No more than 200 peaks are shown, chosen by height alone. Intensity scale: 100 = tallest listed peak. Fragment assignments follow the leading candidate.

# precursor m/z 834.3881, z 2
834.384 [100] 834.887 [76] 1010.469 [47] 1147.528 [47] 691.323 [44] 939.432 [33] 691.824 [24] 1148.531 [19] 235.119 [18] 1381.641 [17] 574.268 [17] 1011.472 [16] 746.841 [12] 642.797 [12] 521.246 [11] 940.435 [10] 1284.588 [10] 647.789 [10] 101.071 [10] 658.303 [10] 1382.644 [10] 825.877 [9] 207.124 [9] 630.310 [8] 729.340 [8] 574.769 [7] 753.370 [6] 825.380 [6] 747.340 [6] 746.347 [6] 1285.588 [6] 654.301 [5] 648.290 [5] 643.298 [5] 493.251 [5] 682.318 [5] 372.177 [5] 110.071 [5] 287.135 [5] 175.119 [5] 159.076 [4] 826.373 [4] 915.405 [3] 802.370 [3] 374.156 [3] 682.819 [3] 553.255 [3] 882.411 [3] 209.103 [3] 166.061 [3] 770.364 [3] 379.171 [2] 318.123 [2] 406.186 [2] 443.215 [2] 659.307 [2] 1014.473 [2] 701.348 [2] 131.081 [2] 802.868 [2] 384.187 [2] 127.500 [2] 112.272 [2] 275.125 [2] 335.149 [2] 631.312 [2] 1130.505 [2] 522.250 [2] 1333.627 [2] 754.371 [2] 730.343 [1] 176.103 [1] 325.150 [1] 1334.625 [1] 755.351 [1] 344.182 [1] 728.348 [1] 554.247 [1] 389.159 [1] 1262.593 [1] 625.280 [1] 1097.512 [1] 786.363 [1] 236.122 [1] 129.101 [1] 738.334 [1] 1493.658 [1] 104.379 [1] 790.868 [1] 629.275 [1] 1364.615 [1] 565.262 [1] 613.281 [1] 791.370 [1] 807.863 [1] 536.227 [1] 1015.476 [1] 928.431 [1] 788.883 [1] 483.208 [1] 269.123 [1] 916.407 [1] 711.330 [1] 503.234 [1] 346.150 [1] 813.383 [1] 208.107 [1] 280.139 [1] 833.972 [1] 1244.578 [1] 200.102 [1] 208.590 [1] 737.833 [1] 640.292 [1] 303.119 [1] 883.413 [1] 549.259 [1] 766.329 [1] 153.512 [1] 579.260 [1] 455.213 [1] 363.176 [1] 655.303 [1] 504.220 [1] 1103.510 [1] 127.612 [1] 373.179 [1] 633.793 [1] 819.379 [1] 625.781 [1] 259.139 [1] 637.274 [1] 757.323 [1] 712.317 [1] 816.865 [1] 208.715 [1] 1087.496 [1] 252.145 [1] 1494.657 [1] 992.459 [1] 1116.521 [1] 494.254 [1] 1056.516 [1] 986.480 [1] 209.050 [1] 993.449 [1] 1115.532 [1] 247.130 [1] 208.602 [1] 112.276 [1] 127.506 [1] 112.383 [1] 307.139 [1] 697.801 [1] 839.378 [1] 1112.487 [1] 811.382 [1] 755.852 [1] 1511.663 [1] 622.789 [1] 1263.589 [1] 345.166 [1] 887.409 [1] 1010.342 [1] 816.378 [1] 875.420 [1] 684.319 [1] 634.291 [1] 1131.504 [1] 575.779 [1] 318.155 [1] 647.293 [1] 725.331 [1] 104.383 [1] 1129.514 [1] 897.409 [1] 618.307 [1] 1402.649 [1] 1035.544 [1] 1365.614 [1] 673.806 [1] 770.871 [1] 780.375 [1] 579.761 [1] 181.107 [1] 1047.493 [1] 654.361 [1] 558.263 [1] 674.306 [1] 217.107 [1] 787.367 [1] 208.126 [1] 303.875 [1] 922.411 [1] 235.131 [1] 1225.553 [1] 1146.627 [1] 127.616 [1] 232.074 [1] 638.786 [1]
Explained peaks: 175.119 y1 +R, 335.149 y2 +C[Carbamidomethyl], 406.186 y3 +A, 553.255 y4 +F, 654.301 y5 +T, 753.370 y6 +V, 882.411 y7 +E, 939.432 y8 +G, 1010.469 y9 +A, 1147.528 y10 +H, 574.268 y10++, 1284.588 y11 +H, 642.797 y11++, 1381.641 y12 +P, 691.323 y12++, 755.351 y13++ +Q, 790.868 y14++ +A, 159.076 b2 +SA, 287.135 b3 +Q, 384.187 b4 +P, 521.246 b5 +H, 658.303 b6 +H, 729.340 b7 +A, 786.363 b8 +G, 915.405 b9 +E, 1014.473 b10 +V, 558.263 b11++ +T, 1262.593 b12 +F, 1333.627 b13 +A, 1493.658 b14 +C[Carbamidomethyl], 318.123 y2-NH3, 389.159 y3-NH3, 536.227 y4-NH3, 637.274 y5-NH3, 922.411 y8-NH3, 992.459 y9-H2O, 993.449 y9-NH3, 1129.514 y10-H2O, 1130.505 y10-NH3, 565.262 y10-H2O++, 633.793 y11-H2O++, 1364.615 y12-NH3, 682.318 y12-H2O++, 746.347 y13-H2O++, 746.841 y13-NH3++, 269.123 b3-H2O, 503.234 b5-H2O, 504.220 b5-NH3, 640.292 b6-H2O, 711.330 b7-H2O, 712.317 b7-NH3, 1097.512 b11-H2O, 549.259 b11-H2O++, 1244.578 b12-H2O, 622.789 b12-H2O++, 131.081 a2, 259.139 a3, 493.251 a5, 630.310 a6, 701.348 a7, 887.409 a9, 986.480 a10, 825.380 prec-H2O++, 825.877 prec-NH3++, 834.384 prec++, 181.107 internal HA-CO, 200.102 internal AQ, 207.124 internal PH-CO, 209.103 internal HA, 232.074 internal AC[Carbamidomethyl], 235.119 internal PH, 247.130 internal HH-CO, 275.125 internal HH, 363.176 internal QPH, 372.177 internal PHH, 443.215 internal PHHA, 629.275 internal PHHAGE, 101.071 Q immonium, 110.071 H immonium, 208.126 internal PH-CO isotope, 236.122 internal PH isotope, 373.179 internal PHH isotope, 494.254 a5 isotope, 522.250 b5 isotope, 574.769 y10++ isotope, 631.312 a6 isotope, 634.291 y11-H2O++ isotope, 643.298 y11++ isotope, 655.303 y5 isotope, 659.307 b6 isotope, 682.819 y12-H2O++ isotope, 691.824 y12++ isotope, 730.343 b7 isotope, 747.340 y13-NH3++ isotope, 754.371 y6 isotope, 755.852 y13++ isotope, 787.367 b8 isotope, 791.370 y14++ isotope, 826.373 prec-NH3++ isotope, 834.887 prec++ isotope, 883.413 y7 isotope, 916.407 b9 isotope, 940.435 y8 isotope, 1011.472 y9 isotope, 1015.476 b10 isotope, 1131.504 y10-NH3 isotope, 1148.531 y10 isotope, 1263.589 b12 isotope, 1285.588 y11 isotope, 1334.625 b13 isotope, 1365.614 y12-NH3 isotope, 1382.644 y12 isotope, 1494.657 b14 isotope
Ranked matches:
* SAQPHHAGEVTFAC[Carbamidomethyl]R, 99%
Elemental formula: C70H106N24O22S
Monoisotopic mass: 1666.7634 Da
Precursor error: -1.1 ppm
Intensity explained: 90%
Precursor neutral mass: 1666.762 Da

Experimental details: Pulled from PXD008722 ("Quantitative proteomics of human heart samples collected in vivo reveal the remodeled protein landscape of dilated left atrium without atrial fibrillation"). The sample comes from Homo sapiens. Conditions of this sample: material: right atrium biopsy; clinical group: mitral valve regurgitation; fraction: 2. Digestion: trypsin. Peptides were fragmented with HCD and the spectra were recorded on Q Exactive.